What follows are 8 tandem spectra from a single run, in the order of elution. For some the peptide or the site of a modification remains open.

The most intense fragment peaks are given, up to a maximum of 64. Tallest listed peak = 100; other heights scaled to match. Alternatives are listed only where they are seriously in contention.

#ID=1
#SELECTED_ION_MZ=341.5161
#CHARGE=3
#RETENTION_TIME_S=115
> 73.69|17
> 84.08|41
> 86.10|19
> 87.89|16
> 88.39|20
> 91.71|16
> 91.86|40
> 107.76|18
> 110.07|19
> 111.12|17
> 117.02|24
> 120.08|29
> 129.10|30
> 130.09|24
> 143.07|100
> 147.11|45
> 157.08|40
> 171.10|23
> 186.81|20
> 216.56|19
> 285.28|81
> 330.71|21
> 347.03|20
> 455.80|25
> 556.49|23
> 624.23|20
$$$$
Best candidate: none found

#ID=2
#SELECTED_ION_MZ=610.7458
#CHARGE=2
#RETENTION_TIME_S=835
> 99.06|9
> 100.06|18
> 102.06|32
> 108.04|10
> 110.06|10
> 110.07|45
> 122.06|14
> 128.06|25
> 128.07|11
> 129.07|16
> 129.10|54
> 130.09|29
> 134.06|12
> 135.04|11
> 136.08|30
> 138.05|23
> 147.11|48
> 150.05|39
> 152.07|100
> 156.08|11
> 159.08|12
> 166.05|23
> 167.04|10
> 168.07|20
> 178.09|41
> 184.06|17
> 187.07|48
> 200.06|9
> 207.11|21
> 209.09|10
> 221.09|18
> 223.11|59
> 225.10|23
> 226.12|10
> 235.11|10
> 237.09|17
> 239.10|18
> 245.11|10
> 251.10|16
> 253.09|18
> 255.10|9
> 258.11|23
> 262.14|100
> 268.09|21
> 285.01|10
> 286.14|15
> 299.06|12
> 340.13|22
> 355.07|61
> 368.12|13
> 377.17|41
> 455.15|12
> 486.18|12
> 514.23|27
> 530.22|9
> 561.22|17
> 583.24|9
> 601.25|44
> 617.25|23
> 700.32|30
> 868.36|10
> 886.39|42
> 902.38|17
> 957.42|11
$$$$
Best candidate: none found

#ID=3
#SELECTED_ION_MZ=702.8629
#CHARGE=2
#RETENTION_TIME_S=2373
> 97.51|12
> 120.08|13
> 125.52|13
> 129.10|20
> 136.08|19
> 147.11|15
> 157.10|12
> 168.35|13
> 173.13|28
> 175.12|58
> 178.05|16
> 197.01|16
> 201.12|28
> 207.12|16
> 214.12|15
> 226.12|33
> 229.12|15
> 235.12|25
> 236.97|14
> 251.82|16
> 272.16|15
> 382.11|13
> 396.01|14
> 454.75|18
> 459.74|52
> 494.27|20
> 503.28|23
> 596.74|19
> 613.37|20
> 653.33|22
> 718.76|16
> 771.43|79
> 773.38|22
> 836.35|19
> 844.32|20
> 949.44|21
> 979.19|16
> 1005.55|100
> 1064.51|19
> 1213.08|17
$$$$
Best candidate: VNGEPHGTPEIVR (0.95)
Formula: C60H97N19O20
Theoretical neutral mass: 1403.7157 Da
Mass error: -3.2 ppm
Order not shown by the fragments: G3-E4, G7-T8, P9-V12
Fragment annotation: 175.12 is y1, 613.37 is y5, 771.43 is y7, 454.75 is y8^2, 1005.55 is y9, 503.28 is y9^2, 653.33 is y12^2, 214.12 is b2, 494.27 is y9-18^2

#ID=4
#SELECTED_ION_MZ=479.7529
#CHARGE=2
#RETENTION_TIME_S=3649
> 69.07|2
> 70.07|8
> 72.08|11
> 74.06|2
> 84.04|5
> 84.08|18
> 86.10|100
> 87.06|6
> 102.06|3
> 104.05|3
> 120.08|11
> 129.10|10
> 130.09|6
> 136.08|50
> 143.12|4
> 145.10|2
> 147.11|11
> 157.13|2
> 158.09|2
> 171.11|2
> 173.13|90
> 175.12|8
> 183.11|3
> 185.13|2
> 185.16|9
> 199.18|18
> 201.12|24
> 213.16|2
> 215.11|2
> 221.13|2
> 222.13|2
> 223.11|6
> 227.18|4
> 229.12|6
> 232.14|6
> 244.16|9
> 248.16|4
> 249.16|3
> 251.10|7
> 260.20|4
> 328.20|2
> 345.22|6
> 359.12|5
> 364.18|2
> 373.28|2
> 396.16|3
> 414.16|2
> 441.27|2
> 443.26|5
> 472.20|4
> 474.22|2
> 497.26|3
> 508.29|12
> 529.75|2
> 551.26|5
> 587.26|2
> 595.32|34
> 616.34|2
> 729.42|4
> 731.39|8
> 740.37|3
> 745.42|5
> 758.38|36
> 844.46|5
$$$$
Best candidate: none found

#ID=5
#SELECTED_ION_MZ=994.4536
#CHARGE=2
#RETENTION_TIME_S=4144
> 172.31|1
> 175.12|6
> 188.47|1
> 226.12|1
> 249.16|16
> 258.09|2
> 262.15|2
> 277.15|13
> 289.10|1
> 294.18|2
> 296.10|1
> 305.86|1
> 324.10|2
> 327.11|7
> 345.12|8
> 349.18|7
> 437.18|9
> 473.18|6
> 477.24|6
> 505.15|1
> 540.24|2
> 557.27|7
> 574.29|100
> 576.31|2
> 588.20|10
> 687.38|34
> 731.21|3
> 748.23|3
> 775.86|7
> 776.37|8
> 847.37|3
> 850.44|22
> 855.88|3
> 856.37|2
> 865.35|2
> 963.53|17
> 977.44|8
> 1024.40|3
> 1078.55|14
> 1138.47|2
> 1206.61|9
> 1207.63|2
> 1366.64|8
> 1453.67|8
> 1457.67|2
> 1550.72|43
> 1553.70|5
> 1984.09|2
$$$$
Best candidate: unidentified

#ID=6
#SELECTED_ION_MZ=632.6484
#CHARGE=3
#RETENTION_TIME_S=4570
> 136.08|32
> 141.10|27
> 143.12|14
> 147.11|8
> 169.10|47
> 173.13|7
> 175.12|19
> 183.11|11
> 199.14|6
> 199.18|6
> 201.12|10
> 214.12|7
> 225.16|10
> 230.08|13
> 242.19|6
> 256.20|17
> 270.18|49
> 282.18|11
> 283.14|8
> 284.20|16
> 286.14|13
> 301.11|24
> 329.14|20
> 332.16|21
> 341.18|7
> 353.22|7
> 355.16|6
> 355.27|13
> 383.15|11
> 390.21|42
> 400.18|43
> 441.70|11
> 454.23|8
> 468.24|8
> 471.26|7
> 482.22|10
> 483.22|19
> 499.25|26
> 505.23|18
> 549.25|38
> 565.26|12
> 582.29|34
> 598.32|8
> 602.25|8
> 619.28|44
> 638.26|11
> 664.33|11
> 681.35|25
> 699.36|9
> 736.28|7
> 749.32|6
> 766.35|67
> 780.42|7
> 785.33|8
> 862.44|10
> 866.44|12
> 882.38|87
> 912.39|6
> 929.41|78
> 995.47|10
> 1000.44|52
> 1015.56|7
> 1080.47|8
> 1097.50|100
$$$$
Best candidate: unidentified

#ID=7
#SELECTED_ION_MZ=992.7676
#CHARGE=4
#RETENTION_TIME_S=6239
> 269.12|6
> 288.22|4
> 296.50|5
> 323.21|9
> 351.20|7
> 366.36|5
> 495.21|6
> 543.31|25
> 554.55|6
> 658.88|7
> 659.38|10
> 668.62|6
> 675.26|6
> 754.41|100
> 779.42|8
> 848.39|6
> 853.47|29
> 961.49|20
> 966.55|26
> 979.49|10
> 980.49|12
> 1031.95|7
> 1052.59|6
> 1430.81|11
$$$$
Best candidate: unidentified

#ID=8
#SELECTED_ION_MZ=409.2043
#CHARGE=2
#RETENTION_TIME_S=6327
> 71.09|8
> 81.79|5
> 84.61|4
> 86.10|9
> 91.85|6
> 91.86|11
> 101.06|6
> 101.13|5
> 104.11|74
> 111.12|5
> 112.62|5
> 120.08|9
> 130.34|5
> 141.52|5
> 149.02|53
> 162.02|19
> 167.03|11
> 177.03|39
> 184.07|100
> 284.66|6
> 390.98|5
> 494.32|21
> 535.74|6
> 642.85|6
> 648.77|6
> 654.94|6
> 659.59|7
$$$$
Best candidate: no peptide assigned

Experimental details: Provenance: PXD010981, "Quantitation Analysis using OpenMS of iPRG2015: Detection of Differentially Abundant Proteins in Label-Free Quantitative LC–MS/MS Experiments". Species sampled: Saccharomyces cerevisiae. Conditions of this sample: strain: S288c (ATCC 204508); material: tryptic digest of whole cells with spiked-in protein digests; spike-in mixture: sample 1. Cleavage enzyme: trypsin. Precursors were fragmented using HCD; instrument: Q Exactive.